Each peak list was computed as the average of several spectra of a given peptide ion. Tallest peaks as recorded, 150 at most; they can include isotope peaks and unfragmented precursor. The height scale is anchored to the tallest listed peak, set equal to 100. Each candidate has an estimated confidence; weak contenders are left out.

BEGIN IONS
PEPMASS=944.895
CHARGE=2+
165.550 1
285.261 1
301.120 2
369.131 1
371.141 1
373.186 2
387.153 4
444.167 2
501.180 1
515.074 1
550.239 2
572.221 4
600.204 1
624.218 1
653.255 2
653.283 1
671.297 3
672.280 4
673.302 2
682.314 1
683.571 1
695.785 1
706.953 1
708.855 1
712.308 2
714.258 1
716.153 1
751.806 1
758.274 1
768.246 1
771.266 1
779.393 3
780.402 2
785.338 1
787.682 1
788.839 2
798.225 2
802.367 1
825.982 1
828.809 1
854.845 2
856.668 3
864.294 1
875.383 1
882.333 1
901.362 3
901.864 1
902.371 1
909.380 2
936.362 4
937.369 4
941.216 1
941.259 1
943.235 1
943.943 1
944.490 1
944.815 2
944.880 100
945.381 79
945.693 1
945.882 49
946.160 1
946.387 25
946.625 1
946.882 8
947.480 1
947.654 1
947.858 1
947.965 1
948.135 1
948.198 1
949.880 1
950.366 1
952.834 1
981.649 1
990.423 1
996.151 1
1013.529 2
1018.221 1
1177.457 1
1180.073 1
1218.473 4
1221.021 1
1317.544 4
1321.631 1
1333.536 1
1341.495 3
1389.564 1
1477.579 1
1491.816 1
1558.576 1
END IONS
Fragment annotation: 369.131: b4-H2O+, 387.153: b4+, 444.167: b5+, 501.180: b6+, 572.221: b7+, 653.283: b8-H2O+, 671.297: b8+, 712.308: y6+, 751.806: y14++, 785.338: b9+, 875.383: y7+, 882.333: b10-H2O+, 901.362: y17++, 901.864: y17++ isotope, 902.371: y17++ 2nd isotope, 936.362: prec-NH3++, 944.880: prec++, 945.381: prec++ isotope, 945.882: prec++ 2nd isotope, 946.387: prec++ 3rd isotope, 1177.457: b12+, 1218.473: y10+, 1317.544: y11+
Possible sequences:
* SPSDGGAVNDNYYDAESK - 99%
Modified residues: none | Theoretical neutral mass: 1887.7759 Da | Intensity explained: 78% | Stretches of unproven order: P2-D4, D10-N11, Y13-K18

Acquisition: Sampled organism(s): Zea mays. Fragment ions were generated by CID.